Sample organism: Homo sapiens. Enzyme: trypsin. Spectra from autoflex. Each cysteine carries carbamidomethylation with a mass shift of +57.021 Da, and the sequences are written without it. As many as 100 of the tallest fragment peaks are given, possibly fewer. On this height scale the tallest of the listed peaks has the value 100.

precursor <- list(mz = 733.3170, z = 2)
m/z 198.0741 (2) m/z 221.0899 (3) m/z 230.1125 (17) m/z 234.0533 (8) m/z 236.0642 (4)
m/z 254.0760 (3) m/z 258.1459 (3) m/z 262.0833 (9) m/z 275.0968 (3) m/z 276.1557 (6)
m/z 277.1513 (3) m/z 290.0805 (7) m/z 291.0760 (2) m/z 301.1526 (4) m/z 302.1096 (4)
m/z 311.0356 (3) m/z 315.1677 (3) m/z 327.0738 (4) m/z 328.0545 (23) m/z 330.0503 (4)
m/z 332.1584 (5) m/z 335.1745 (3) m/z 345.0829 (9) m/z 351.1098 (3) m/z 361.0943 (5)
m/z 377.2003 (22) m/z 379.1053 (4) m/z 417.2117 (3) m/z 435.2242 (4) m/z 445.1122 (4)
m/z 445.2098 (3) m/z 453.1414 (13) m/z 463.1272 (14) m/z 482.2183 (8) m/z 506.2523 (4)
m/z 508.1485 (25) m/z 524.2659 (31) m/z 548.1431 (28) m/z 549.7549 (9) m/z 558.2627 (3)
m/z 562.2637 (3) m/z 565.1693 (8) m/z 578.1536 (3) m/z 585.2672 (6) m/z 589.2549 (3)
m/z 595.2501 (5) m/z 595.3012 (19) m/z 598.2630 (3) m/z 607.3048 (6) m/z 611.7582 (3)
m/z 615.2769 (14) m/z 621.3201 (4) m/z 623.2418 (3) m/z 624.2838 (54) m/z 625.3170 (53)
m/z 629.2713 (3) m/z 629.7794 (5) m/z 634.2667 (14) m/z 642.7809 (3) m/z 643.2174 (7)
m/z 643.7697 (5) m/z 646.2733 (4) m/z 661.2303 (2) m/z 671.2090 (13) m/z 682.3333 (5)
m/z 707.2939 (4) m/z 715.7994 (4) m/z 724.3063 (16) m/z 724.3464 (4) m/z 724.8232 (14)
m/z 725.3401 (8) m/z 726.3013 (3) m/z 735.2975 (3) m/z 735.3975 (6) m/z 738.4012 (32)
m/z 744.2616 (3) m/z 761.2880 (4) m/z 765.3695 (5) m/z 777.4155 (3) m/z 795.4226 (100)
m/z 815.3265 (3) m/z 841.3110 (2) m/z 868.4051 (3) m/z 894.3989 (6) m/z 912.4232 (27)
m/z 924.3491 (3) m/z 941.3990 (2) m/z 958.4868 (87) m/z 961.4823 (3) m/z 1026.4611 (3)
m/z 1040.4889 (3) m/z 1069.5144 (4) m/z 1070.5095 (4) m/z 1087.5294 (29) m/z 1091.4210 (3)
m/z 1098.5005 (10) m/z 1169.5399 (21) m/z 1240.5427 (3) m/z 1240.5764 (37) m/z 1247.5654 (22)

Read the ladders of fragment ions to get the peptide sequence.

Precursor neutral mass is 1464.619 Da (m/z 733.3170, charge state 2+).

y ions in order from the C-terminus, measured from water plus a proton (19.018):
y2 276.1557: +257.1379 = possibly E + K, or R + T
y3 377.2003: +101.0446 = T
y4 524.2659: +147.0656 = F
y5 625.3170: +101.0511 = T
y6 738.4012: +113.0842 = L/I
y7 795.4226: +57.0214 = G
y8 958.4868: +163.0642 = Y
y9 1087.5294: +129.0426 = E
y10 1247.5654: +160.0360 = C(+57.02)
Final y -> MH+: 218.06 = possibly A + M(+15.99), or M + S

b ladder as read from the N-terminus, with a proton (1.007) as the base:
b(n) 379.1053: +378.0980 = an open gap
b(n) 508.1485: +129.0432 = E
b(n) 671.2090: +163.0605 = Y
b(n) 841.3110: +170.1020 = possibly A + V, or G + L/I

Putting the steps together: <gap 218.06>CEYGLTFT<gap 257.1379>. This is not a full sequence. Mass does not tell L from I, so L stands for either.

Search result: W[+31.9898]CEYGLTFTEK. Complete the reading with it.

W[+31.9898] weighs 218.069, for the gap of 218.06.
EK weighs 257.138, for the gap of 257.1379.
Calculated mass 1464.623 Da; observed 1464.619 Da.

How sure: fairly high
Annotated peaks: 276.1557 is y2; 377.2003 is y3; 524.2659 is y4; 625.3170 is y5; 738.4012 is y6; 795.4226 is y7; 958.4868 is y8; 1087.5294 is y9; 1247.5654 is y10; 624.2838 is y10^2+; 379.1053 is b2; 508.1485 is b3; 671.2090 is b4; 841.3110 is b6; 258.1459 is y2-H2O; 506.2523 is y4-H2O; 607.3048 is y5-H2O; 777.4155 is y7-H2O; 1069.5144 is y9-H2O; 1070.5095 is y9-NH3; 615.2769 is y10-H2O^2+; 361.0943 is b2-H2O; 924.3491 is b7-H2O; 351.1098 is a2; 643.2174 is a4; 724.3063 is precursor-H2O^2+; 221.0899 is YG internal; 262.0833 is CE-CO internal; 290.0805 is CE internal; 435.2242 is YGLT internal; 453.1414 is CEY internal